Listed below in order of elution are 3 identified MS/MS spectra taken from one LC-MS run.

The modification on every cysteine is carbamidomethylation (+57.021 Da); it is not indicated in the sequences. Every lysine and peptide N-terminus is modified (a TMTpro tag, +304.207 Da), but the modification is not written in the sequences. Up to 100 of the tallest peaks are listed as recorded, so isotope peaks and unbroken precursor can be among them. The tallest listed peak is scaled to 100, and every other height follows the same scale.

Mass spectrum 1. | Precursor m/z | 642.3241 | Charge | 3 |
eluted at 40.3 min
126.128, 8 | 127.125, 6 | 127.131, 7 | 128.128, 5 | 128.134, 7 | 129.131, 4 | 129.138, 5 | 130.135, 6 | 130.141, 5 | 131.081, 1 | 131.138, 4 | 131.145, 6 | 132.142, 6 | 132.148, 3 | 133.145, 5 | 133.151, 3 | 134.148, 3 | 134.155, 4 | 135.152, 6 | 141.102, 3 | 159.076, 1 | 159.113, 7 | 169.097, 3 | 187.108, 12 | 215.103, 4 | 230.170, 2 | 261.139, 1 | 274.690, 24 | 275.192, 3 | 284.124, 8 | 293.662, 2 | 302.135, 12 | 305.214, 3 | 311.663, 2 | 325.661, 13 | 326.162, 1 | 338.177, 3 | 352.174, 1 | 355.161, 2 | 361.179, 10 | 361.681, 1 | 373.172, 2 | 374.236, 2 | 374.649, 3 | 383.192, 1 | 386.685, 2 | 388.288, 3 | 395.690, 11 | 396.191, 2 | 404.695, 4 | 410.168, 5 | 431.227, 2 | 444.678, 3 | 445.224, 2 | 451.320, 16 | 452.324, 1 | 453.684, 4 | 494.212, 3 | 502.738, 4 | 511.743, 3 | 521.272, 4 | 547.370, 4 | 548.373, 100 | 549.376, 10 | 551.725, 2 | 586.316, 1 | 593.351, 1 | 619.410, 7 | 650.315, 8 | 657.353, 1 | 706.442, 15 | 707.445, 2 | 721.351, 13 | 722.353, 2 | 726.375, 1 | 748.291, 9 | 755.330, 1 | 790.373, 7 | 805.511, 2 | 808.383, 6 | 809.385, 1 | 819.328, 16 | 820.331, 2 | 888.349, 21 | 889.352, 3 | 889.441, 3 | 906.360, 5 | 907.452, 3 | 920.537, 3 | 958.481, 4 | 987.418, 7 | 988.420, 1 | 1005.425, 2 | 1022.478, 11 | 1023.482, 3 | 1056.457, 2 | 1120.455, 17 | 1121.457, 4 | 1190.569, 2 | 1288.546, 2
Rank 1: S[+79.9663]M[+15.9949]EASVDVSAPK
ID confidence: 0.99
Precursor error: -0.3 ppm; Bonds covered: 9 of 11; Species: Homo sapiens; Observed mass: 1923.950 Da; Stretches of unproven order: S1-E3
Peak labels:
y2: 548.373
y2(2+): 274.690
b5-H2O: 888.349
b7: 1120.455
y1: 451.320
b4: 819.328
y4: 706.442
b4-H3PO4: 721.351
internal-SV: 187.108
internal-SVD: 302.135
b7-H3PO4: 1022.478
y2 iso1: 549.376
b3: 748.291
tag reporter: 126.128
internal-SVD-H2O: 284.124
b3-H3PO4: 650.315
internal-SV-CO: 159.113
tag reporter: 127.131
y3: 619.410
b6-H2O: 987.418
tag reporter: 128.134
tag reporter: 131.145
b5-H3PO4: 808.383
tag reporter: 130.135
tag reporter: 135.152
tag reporter: 127.125
tag reporter: 132.142
b5: 906.360
tag reporter: 129.138
tag reporter: 133.145
tag reporter: 128.128
tag reporter: 130.141
b2-H3PO4: 521.272
tag reporter: 131.138
tag reporter: 129.131
internal-VD: 215.103
tag reporter: 134.155
b7 iso1: 1121.457
tag reporter: 132.148
b5-H2O iso1: 889.352
b6-H3PO4: 907.452
tag reporter: 134.148
internal-AP: 169.097
intact tag: 305.214
y6: 920.537
tag reporter: 133.151
b7-H3PO4 iso1: 1023.482
internal-AP-CO: 141.102
y2(2+) iso1: 275.192
internal-ASVD: 373.172
b4 iso1: 820.331
y4 iso1: 707.445
b6: 1005.425
b7-CH4SO: 1056.457
y5: 805.511
b9-H2O: 1288.546
b4-H3PO4 iso1: 722.353
internal-AS: 159.076
internal-AS-CO: 131.081
b4-CH4SO: 755.330
b6-H2O iso1: 988.420
b5-H3PO4 iso1: 809.385
y1 iso1: 452.324

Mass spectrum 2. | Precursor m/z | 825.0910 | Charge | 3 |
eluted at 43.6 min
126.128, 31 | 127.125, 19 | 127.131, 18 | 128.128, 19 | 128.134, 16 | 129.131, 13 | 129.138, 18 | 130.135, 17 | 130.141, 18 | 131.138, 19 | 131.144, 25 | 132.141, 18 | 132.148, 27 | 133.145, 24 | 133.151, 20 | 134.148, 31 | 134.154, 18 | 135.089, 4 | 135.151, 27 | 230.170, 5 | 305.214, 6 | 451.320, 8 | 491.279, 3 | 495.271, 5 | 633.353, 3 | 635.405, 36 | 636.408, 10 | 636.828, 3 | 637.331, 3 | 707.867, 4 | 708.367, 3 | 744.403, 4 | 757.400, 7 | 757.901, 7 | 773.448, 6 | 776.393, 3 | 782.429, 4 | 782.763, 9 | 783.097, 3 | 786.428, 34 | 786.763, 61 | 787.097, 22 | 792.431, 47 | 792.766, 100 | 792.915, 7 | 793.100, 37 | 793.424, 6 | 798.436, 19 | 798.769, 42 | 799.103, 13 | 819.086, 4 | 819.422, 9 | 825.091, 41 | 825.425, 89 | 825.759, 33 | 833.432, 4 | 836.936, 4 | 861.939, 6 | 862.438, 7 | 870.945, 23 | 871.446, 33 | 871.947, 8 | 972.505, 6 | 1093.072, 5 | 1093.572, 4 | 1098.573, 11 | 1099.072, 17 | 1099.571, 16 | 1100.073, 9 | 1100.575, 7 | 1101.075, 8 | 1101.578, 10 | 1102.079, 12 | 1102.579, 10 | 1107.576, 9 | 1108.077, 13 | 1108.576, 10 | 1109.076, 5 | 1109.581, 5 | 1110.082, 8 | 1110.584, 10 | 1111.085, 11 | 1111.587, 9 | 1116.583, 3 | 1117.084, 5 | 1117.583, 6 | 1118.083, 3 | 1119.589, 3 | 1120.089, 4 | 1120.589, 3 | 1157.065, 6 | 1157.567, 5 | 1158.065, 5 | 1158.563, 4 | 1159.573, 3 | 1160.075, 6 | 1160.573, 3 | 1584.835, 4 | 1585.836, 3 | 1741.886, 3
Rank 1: GEAAAERPGEAAVASS[+79.9663]PSK
ID confidence: 0.90
Alternative assignments: GEAAAERPGEAAVAS[+79.9663]SPSK (prob. 0.05)
Same sequence; the site is what is uncertain.
Precursor error: +0.2 ppm; Bonds covered: 10 of 18; Species: Homo sapiens; Observed mass: 2472.251 Da; Stretches of unproven order: G1-E2, A5-E6, P8-E10, S15-S16, P17-S18
Peak labels under the best match:
parent-H3PO4(3+) iso1: 792.766
parent(3+) iso1: 825.425
parent-H3PO4(3+): 792.431
parent(3+): 825.091
parent-H3PO4(3+) iso2: 793.100
y3: 635.405
parent(3+) iso2: 825.759
b16-H3PO4(2+) iso1: 871.446
tag reporter: 126.128
tag reporter: 134.148
tag reporter: 132.148
tag reporter: 135.151
tag reporter: 131.144
tag reporter: 133.145
b16-H3PO4(2+): 870.945
tag reporter: 133.151
tag reporter: 131.138
tag reporter: 128.128
tag reporter: 127.125
tag reporter: 130.141
tag reporter: 132.141
tag reporter: 129.138
tag reporter: 127.131
tag reporter: 134.154
tag reporter: 130.135
tag reporter: 128.134
tag reporter: 129.131
y3 iso1: 636.408
parent-NH3(3+): 819.422
b16-H3PO4(2+) iso2: 871.947
y1: 451.320
b13(2+) iso1: 757.901
b13(2+): 757.400
b14(2+): 792.915
b14(2+) iso1: 793.424
b7-NH3: 972.505
intact tag: 305.214
b7(2+): 495.271
b12(2+): 707.867
b14: 1584.835
b6: 833.432
parent-H2O(3+): 819.086
b10(2+): 636.828
b4: 633.353
b12(2+) iso1: 708.367
b2: 491.279
b14 iso1: 1585.836
b10(2+) iso1: 637.331

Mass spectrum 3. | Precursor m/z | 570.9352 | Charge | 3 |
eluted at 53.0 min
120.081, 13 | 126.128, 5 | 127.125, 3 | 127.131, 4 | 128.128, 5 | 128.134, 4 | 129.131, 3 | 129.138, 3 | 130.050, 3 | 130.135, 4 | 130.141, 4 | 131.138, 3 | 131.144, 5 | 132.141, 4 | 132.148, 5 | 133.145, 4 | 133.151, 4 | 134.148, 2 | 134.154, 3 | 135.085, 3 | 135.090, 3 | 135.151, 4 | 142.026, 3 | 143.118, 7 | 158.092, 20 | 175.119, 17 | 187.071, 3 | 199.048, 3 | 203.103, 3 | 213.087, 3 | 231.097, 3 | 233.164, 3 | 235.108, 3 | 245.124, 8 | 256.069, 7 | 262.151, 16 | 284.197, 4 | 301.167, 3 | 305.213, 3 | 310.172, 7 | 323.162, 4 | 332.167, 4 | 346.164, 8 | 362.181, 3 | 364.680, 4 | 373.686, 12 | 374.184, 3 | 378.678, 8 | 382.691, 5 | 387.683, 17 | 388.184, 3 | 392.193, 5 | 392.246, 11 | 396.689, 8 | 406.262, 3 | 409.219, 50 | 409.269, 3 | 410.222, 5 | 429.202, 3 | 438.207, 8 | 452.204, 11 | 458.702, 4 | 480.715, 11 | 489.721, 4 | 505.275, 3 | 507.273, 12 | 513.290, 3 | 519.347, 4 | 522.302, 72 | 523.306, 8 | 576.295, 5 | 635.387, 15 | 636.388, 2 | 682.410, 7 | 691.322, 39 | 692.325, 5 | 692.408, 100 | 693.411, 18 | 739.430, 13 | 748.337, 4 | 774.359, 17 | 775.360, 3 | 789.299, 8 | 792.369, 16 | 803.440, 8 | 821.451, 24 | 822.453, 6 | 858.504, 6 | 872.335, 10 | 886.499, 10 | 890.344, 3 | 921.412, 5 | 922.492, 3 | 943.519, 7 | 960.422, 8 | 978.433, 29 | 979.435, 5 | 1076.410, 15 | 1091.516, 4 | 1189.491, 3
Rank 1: SDS[+79.9663]DTEGLLFSR
ID confidence: 0.99
Precursor error: +0.2 ppm; Bonds covered: 10 of 11; Species: Homo sapiens; Observed mass: 1709.784 Da; Stretches of unproven order: S3-D4
Peak labels:
y6: 692.408
y4: 522.302
y3: 409.219
b4-H3PO4: 691.322
b7-H3PO4: 978.433
y7: 821.451
y1-NH3: 158.092
y6 iso1: 693.411
y1: 175.119
y2: 262.151
b5-H3PO4: 792.369
y5: 635.387
b7: 1076.410
imm. F: 120.081
b2: 507.273
b1: 392.246
b5-H2O: 872.335
y4 iso1: 523.306
y2-NH3: 245.124
b4: 789.299
y7-H2O: 803.440
y7 iso1: 822.453
b7-H3PO4 iso1: 979.435
tag reporter: 126.128
tag reporter: 128.128
y3-NH3: 392.193
tag reporter: 131.144
tag reporter: 132.148
b6-H3PO4: 921.412
b4-H3PO4 iso1: 692.325
b3-H3PO4: 576.295
y3 iso1: 410.222
tag reporter: 127.131
internal-GLL: 284.197
tag reporter: 130.141
tag reporter: 135.151
tag reporter: 132.141
tag reporter: 133.145
tag reporter: 133.151
tag reporter: 128.134
b8-H3PO4: 1091.516
tag reporter: 130.135
tag reporter: 129.138
b5: 890.344
internal-EG: 187.071
tag reporter: 129.131
y4-NH3: 505.275
intact tag: 305.213
internal-TE-CO: 203.103
b8: 1189.491
y8: 922.492
tag reporter: 127.125
internal-TE-H2O: 213.087
internal-TE: 231.097
internal-FS: 235.108
tag reporter: 134.154
tag reporter: 131.138
y5 iso1: 636.388
tag reporter: 134.148

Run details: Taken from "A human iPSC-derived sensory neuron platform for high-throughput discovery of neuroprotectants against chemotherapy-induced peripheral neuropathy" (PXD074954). Sample organism: Homo sapiens. Conditions of this sample: run type: fraction series; extract: Fe-NTA phosphopeptide enrichment; fraction: 21. Digested with trypsin. Instrument: Orbitrap Ascend (fragmentation by HCD).